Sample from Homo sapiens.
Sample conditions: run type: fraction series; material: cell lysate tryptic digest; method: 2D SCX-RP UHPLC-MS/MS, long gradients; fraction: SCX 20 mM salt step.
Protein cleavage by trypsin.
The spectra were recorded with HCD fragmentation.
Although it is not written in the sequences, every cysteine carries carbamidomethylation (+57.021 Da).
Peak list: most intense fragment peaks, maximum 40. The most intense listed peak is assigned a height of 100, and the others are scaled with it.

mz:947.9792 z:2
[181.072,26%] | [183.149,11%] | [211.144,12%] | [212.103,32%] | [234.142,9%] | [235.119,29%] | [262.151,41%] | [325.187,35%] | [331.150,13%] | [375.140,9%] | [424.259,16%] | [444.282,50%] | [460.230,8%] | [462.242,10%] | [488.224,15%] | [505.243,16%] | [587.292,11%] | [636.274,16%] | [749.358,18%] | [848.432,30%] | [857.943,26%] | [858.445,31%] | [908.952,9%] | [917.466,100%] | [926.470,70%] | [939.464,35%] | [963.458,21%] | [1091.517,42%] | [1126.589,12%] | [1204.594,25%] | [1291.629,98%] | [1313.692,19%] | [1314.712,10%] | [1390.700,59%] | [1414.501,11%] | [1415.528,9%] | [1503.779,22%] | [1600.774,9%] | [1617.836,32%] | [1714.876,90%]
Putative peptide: [+43.0058]-HPNIVSLQDVLMQDSR (prob. 0.99)
Formula: C79H131N25O27S; Calculated mass: 1893.9367 Da; Precursor mass error: +3.8 ppm; Explained intensity: 65%; Cleavages seen: 13 of 15; Protein: Cyclin-dependent kinase 1 (CDK1, P06493); Protein's organism: Homo sapiens; Order taken from the database: Q13-D14, S15-R16
Peak labels:
[181.072,26%] (b1) | [183.149,11%] (n/a) | [211.144,12%] (n/a) | [212.103,32%] (int. PN) | [234.142,9%] (n/a) | [235.119,29%] (n/a) | [262.151,41%] (y2) | [325.187,35%] (int. PNI) | [331.150,13%] (n/a) | [375.140,9%] (b3-17) | [424.259,16%] (n/a) | [444.282,50%] (n/a) | [460.230,8%] (n/a) | [462.242,10%] (n/a) | [488.224,15%] (b4-17) | [505.243,16%] (b4) | [587.292,11%] (b5-17) | [636.274,16%] (y5) | [749.358,18%] (y6) | [848.432,30%] (y7) | [857.943,26%] (y15^2+) | [858.445,31%] (y15^2+ M+1) | [908.952,9%] (n/a) | [917.466,100%] (n/a) | [926.470,70%] (n/a) | [939.464,35%] (parent-17^2+) | [963.458,21%] (y8) | [1091.517,42%] (y9) | [1126.589,12%] (n/a) | [1204.594,25%] (y10) | [1291.629,98%] (y11) | [1313.692,19%] (n/a) | [1314.712,10%] (n/a) | [1390.700,59%] (b12) | [1414.501,11%] (n/a) | [1415.528,9%] (n/a) | [1503.779,22%] (y13) | [1600.774,9%] (y14-17) | [1617.836,32%] (y14) | [1714.876,90%] (y15)